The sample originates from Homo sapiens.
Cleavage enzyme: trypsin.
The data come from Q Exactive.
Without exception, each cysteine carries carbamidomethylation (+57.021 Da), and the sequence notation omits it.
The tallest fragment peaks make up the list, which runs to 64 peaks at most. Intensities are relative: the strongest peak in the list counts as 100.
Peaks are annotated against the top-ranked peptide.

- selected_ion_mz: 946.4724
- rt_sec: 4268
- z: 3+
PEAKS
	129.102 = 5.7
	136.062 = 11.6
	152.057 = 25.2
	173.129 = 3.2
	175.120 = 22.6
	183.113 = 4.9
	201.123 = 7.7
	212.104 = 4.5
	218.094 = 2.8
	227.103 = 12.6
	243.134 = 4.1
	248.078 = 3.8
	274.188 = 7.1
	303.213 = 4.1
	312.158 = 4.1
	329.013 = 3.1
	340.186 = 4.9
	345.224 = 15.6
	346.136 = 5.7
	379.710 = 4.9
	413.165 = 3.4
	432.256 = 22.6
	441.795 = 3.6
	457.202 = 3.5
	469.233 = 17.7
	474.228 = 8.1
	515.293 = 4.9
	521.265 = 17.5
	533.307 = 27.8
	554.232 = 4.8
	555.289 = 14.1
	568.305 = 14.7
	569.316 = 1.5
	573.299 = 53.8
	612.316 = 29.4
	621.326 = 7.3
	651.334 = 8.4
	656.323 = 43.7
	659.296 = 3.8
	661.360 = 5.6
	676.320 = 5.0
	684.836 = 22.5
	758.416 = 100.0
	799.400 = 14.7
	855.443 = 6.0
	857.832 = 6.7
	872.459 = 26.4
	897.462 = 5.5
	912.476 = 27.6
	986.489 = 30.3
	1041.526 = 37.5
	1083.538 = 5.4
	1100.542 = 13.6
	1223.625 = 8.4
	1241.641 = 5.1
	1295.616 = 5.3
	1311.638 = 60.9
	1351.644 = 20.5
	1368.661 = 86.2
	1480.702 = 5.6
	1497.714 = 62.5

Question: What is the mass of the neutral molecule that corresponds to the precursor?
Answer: M = (m/z − 1.00728) × 3 = 2836.395 Da.

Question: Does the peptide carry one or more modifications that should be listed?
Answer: No modifications to list.

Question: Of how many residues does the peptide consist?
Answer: 27 residues in total.

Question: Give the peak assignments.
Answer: {"758.416": "y7", "1368.661": "y13", "1497.714": "y14", "1311.638": "y12", "573.299": "b6", "656.323": "y12 2+", "1041.526": "b10", "986.489": "y9", "612.316": "b12-H2O 2+", "533.307": "y5", "912.476": "b9", "872.459": "y8", "175.120": "y1", "432.256": "y4", "684.836": "y13 2+", "1351.644": "y13-NH3", "469.233": "internal PEIE", "521.265": "b10 2+", "345.224": "y3", "799.400": "b8", "555.289": "b6-H2O", "1100.542": "y10", "227.103": "internal PE", "1223.625": "b12-H2O", "474.228": "b5", "201.123": "internal VT", "621.326": "b12 2+", "274.188": "y2", "855.443": "y8-NH3", "346.136": "b4", "661.360": "y6", "1241.641": "b12", "676.320": "y13-NH3 2+", "379.710": "y7 2+", "515.293": "y5-H2O", "340.186": "internal PEI", "183.113": "internal VT-H2O", "554.232": "internal PNNNN", "212.104": "internal PN", "243.134": "internal EI", "457.202": "b5-NH3", "173.129": "internal VT-CO"}

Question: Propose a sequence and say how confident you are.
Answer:
* GSNSKVPEIEVTVEGPNNNNPQTSAVR, 99%

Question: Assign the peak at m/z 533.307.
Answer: That peak, m/z 533.307, is y5: the last 5 residues (TSAVR), charge 1+.